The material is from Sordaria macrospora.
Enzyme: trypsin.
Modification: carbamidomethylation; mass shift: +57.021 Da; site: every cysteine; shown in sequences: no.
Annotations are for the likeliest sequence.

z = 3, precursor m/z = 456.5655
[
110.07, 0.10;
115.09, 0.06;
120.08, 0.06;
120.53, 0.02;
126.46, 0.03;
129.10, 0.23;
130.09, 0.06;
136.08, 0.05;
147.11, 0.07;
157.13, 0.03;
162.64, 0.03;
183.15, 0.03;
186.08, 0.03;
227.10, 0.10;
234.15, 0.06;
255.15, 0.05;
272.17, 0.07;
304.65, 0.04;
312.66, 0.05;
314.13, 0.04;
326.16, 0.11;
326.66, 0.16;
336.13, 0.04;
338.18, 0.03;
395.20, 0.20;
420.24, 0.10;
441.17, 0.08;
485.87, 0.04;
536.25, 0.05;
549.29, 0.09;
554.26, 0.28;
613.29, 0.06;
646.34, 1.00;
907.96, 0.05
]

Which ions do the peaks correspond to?
- y1, 147.11
- y2, 234.15
- y4, 420.24
- y5, 549.29
- y6, 646.34
- b3, 338.18
- b5, 554.26
- b6++, 326.16
- y1-H2O, 129.10
- y1-NH3, 130.09
- b5-H2O, 536.25
- internal-PE, 227.10
- internal-DTP, 314.13
- internal-SHDT, 441.17
- imm(H), 110.07

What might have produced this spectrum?
  LSHDTPAPESVSK (prob. 99%)